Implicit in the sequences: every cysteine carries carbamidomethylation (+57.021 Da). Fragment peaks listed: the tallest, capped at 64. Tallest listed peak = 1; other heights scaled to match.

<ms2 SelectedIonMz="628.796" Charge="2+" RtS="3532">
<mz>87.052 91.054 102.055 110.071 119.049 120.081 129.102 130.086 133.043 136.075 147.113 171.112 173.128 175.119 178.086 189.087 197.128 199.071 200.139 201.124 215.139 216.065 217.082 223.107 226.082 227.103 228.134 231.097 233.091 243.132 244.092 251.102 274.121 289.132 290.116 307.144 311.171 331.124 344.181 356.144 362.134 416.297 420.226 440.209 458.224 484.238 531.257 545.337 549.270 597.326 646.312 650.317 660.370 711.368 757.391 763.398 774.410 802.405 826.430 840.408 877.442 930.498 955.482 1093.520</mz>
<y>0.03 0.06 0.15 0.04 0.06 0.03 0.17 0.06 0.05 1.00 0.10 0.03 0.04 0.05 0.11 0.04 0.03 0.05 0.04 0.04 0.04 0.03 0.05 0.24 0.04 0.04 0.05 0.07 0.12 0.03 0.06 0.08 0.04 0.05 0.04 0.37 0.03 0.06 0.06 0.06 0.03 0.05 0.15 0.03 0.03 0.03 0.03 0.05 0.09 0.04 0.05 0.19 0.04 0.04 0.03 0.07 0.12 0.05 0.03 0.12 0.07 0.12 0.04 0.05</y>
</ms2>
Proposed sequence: YSENLTEICK
Confidence: 99%
Next best: none
PTMs: only the fixed ones; Calculated mass: 1255.5755 Da; Intensity explained: 72%; Backbone bonds with an ion: 9 of 9; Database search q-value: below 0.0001; From protein: Sulfide:quinone oxidoreductase, mitochondrial (A0A3Q0KGN3); Precursor neutral mass: 1255.577 Da; Order not fixed by the main ion series: none
Peak labels: 147.113 (y1), 307.144 (y2), 420.226 (y3), 549.270 (y4), 650.317 (y5), 763.398 (y6), 877.442 (y7), 1093.520 (y9), 251.102 (b2), 129.102 (y1-H2O), 130.086 (y1-NH3), 289.132 (y2-H2O), 290.116 (y2-NH3), 531.257 (y4-H2O), 233.091 (b2-H2O), 362.134 (b3-H2O), 223.107 (a2), 189.087 (internal-SE-CO), 197.128 (internal-LT-H2O), 199.071 (internal-SE-H2O), 200.139 (internal-NL-CO), 215.139 (internal-LT), 217.082 (internal-SE), 226.082 (internal-EN-H2O), 228.134 (internal-NL), 231.097 (internal-TE), 243.132 (internal-EI), 244.092 (internal-EN), 274.121 (internal-IC), 331.124 (internal-SEN), 344.181 (internal-LTE), 458.224 (internal-ENLT), 102.055 (immonium E), 133.043 (immonium C(cam)), 136.075 (immonium Y)
Likely interfering peptide: KPEEINELGVNDELRK, charge 3, m/z 628.33; its peaks: 416.297 (y3), 484.238 (b4), 545.337 (y4), 597.326 (b5), 660.370 (y5), 711.368 (b6), 774.410 (y6), 840.408 (b7), 930.498 (y8)

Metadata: This sample is of Schistosoma mansoni origin. Sample conditions: material: male head; time: adult, 45 days after mouse infection; sex: male. The enzyme used for digestion was trypsin.